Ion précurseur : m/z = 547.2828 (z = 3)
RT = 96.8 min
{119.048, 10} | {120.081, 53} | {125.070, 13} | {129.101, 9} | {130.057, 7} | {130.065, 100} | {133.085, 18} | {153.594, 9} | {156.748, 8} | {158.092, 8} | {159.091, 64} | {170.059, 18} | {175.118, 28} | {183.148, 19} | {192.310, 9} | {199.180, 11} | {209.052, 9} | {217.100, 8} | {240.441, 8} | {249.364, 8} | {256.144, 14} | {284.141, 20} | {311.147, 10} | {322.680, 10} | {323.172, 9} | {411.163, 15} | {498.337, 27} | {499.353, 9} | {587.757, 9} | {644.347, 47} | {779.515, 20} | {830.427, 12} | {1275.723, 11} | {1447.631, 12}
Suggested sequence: AGSTPWPLWPMQLR (possible)
Labelled peaks: y(1) = 175.118, y(5) = 644.347, y(5)^2+ = 322.680, y(6) = 830.427, y(1)-NH3 = 158.092, imm(W) = 159.091

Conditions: Organism(s): Nitrospira moscoviensis. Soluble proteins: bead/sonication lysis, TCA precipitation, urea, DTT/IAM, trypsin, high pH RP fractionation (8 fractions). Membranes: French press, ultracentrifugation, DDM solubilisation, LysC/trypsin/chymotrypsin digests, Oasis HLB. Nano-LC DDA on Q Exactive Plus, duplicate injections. Sample details: run type: fraction series; strain: M-1; genome: NZ_CP011801.1; material: cells; medium: NOB mineral salts medium with nitrite; setting: membrane bioreactor, steady state; extract: soluble protein fraction, high pH reversed-phase fractionated; fraction: high pH fraction 8. Peptides were produced with trypsin as the protease.